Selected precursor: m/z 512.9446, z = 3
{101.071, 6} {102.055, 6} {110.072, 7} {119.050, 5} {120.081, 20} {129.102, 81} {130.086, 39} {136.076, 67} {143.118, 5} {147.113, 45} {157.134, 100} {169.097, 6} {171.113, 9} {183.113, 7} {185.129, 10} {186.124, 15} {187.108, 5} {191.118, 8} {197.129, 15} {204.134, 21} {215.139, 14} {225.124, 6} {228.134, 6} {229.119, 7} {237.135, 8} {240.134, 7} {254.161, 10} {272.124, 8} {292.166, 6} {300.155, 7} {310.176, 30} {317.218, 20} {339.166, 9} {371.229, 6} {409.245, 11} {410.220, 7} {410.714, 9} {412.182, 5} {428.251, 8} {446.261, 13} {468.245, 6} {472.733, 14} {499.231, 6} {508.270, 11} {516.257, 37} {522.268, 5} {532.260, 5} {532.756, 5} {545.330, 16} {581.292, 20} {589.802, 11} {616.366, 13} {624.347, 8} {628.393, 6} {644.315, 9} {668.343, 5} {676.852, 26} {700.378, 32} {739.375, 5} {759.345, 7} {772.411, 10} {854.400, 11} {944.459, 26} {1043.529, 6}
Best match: ALPRFDQKGDVYK
ID confidence: firm
Mods: none | Precursor mass error: +1.5 ppm | Explained intensity: 62% | Protein: Lipoamide acyltransferase component of branched-chain alpha-keto acid dehydrogenase complex, mitochondrial (Dbt, P53395) | Residues: 428-440 | Taxon: Mus musculus | Measured neutral mass: 1535.812 Da
Fragment ions: imm Q 101.071; imm F 120.081; y1-H2O+ 129.102; y1-NH3+ 130.086; imm Y 136.076; y1+ 147.113; a2+ 157.134; b2+ 185.129; int. KG 186.124; int. PR 254.161; int. GDV 272.124; y2-H2O+ 292.166; y2+ 310.176; y3+ 409.245; y7-H2O++ 410.220; y7-NH3++ 410.714; int. PRFD 516.257; y5+ 581.292; int. PRFDQ 644.315; y11-NH3++ 668.343; y11++ 676.852; b6+ 700.378; int. PRFDQK 772.411
Another precursor seems to contribute: KIENC(+57.02)NYAVELGK/3 at m/z 513.26, with y2+ 204.134; y3+ 317.218; b3+ 371.229; y4+ 446.261; y5+ 545.330; y6+ 616.366; b6+ 759.345

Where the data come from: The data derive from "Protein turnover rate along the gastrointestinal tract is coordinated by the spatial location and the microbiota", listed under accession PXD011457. Origin (species): Mus musculus. Conditions of this sample: fraction: SAX fraction pH 11. The protease here was trypsin. Fragmentation used: HCD.